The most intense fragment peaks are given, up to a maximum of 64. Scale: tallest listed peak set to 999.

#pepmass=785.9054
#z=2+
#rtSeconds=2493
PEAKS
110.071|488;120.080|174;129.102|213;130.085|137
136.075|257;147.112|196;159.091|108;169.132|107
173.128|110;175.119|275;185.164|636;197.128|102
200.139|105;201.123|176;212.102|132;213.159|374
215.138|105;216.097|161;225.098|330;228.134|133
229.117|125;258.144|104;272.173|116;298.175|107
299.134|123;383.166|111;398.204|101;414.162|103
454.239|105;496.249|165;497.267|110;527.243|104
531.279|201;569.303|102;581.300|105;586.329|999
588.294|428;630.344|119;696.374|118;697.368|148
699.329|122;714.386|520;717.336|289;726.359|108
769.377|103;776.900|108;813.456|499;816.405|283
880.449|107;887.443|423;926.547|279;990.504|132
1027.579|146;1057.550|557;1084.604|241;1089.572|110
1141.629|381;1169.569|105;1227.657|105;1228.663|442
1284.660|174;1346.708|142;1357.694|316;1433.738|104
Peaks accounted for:
* 147.112 = y1
* 990.504 = y9
* 1089.572 = y10
* 630.344 = y12^2
* 1346.708 = y13
* 1433.738 = y14
* 225.098 = b2
* 581.300 = b6
* 880.449 = b9
* 129.102 = y1-18
* 130.085 = y1-17
* 776.900 = precursor-18^2
* 258.144 = int SGI
* 110.071 = immonium H
Peptide call: HSSGIVADLSEQSLK
Certainty: probable, 90%
Modifications: none
Monoisotopic mass: 1569.7999 Da
Bonds covered: 7 of 14
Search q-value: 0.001
Source protein: Protein phosphatase 1 regulatory subunit 7 (PPP1R7, Q15435)
Precursor neutral mass: 1569.796 Da
Residues whose order the peaks leave open: G4-I5, A7-L9, S10-L14
Probable co-eluting peptide: GAGTGGLGLAVEGPSEAK, charge 2, m/z 785.91; its peaks: y6 588.294, y7 717.336, y8 816.405, y9 887.443, y11 1057.550, y13 1227.657

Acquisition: The specimen is from Homo sapiens. Recorded for this sample: material: saliva. Protease: trypsin. The instrument in this experiment was Q Exactive; ions were fragmented by HCD.